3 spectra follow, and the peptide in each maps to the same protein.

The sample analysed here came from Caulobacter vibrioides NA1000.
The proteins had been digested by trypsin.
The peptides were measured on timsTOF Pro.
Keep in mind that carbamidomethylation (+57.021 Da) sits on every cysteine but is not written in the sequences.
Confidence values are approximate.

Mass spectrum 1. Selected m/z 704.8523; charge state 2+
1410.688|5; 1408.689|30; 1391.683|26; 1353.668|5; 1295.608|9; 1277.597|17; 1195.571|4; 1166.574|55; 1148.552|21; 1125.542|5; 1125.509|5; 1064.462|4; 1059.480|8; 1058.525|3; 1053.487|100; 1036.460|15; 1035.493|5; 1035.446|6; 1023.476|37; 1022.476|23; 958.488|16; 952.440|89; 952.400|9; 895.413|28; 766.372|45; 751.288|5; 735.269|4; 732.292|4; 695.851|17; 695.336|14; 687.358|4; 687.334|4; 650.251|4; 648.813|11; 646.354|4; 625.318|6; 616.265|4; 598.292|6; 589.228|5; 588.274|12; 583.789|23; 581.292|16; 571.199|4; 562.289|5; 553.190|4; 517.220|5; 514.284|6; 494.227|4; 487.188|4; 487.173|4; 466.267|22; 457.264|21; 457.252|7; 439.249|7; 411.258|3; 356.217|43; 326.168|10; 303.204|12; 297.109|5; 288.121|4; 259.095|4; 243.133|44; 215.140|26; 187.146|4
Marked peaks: 303.204 = y3+ +VGK, 466.267 = y4+ +Y, 581.292 = y5+ +D, 695.336 = y6+ +N, 766.372 = y7+ +A, 895.413 = y8+ +E, 952.440 = y9+ +G, 1053.487 = y10+ +T, 1166.574 = y11+ +L, 583.789 = y11++, 1295.608 = y12+ +E, 243.133 = b2+ +IE, 356.217 = b3+ +L, 457.264 = b4+ +T, 514.284 = b5+ +G, 1036.460 = y10-NH3+, 1148.552 = y11-H2O+, 1277.597 = y12-H2O+, 439.249 = b4-H2O+, 625.318 = b6-H2O+, 215.140 = a2+, 695.851 = prec-H2O++, 1408.689 = prec+, 288.121 = int. TGE
Proposed peptide: IELTGEANDYVGK
Estimated probability: 99%

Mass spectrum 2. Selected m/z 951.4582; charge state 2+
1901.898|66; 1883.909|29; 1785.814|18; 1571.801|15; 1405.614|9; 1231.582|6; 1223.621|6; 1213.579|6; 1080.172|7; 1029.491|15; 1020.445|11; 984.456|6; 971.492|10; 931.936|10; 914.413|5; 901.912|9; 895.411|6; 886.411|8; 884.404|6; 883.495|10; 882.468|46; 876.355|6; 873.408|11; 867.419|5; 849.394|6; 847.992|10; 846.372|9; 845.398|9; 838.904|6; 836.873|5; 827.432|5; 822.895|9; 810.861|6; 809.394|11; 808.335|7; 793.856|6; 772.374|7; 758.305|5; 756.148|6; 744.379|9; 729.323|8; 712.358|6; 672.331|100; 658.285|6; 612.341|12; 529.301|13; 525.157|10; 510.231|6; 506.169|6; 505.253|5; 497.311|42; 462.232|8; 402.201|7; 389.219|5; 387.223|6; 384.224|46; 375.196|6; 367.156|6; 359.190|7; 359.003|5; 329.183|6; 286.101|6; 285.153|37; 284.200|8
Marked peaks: 375.196 = y3+ +EAR, 672.331 = y6+ +PAE, 882.468 = y8+ +PL, 1029.491 = y9+ +M[Oxidation], 1405.614 = y12+ +DCT, 809.394 = y14++ +VI, 285.153 = b3+ +NVA, 384.224 = b4+ +V, 497.311 = b5+ +I, 612.341 = b6+ +D, 772.374 = b7+ +C, 873.408 = b8+ +T, 1020.445 = b9+ +M[Oxidation], 1213.579 = b11-NH3+, 1901.898 = prec+
Proposed peptide: NVAVIDCTM[Oxidation]PLPAEEAR
Estimated probability: 99%

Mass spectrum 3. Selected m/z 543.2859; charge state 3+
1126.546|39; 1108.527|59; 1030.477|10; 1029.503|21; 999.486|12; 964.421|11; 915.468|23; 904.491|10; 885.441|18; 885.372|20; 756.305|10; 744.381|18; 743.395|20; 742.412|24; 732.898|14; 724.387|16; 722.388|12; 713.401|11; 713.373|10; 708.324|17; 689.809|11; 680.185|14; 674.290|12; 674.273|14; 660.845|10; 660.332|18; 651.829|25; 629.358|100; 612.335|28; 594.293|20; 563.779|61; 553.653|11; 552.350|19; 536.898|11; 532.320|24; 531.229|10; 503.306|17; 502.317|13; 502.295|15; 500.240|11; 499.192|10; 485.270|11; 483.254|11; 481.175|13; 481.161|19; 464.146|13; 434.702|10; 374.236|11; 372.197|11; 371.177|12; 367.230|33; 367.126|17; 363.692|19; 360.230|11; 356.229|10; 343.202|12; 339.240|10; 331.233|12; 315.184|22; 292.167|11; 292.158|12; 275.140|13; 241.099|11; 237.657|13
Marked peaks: 331.233 = y3+ +AIK, 629.358 = y6+ +PNS, 315.184 = y6++, 743.395 = y7+ +N, 915.468 = y9+ +GD, 1029.503 = y10+ +N, 1126.546 = y11+ +P, 563.779 = y11++, 732.898 = y14++ +KPL, 292.167 = b2+ +YK, 502.295 = b4+ +PL, 713.401 = b6+ +PN, 885.441 = b8+ +GD, 999.486 = b9+ +N, 500.240 = b9++, 612.335 = y6-NH3+, 363.692 = y7-NH3++, 1108.527 = y11-H2O+, 660.332 = y13-NH3++, 724.387 = y14-NH3++, 275.140 = b2-NH3+, 372.197 = b3-NH3+, 485.270 = b4-NH3+, 339.240 = int. KPL, 483.254 = int. PNSAI
Proposed peptide: YKPLPNGDNPNSAIK
Estimated probability: 99%

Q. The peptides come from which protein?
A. Glutamate synthase [NADPH] large chain (gltB, A0A0H3CDU5).